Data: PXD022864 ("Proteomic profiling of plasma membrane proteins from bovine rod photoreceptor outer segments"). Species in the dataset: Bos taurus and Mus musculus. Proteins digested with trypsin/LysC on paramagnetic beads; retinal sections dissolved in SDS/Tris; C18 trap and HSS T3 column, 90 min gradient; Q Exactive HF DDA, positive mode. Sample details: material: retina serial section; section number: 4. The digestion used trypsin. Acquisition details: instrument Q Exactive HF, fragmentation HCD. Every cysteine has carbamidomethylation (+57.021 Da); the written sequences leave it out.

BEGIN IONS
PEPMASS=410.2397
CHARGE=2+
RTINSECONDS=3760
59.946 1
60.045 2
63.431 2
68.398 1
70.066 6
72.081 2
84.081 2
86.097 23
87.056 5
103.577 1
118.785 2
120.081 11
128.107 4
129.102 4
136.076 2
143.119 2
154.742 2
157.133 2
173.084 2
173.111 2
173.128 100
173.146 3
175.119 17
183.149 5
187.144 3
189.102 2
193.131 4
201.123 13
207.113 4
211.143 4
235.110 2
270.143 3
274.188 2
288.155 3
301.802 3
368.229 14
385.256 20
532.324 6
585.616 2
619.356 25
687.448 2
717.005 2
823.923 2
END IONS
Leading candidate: SISFLPR
Posterior probability: 75%
Also possible: another sequence or form (confidence 25%)
Neutral mass: 818.465 Da
Fragment matches: 175.119 y1 +R, 385.256 y3 +LP, 532.324 y4 +F, 619.356 y5 +S, 201.123 b2 +SI, 288.155 b3 +S, 368.229 y3-NH3, 270.143 b3-H2O, 60.045 a1, 173.128 a2, 183.149 LP-CO internal, 211.143 LP internal, 70.066 imm P, 86.097 imm L/I, 120.081 imm F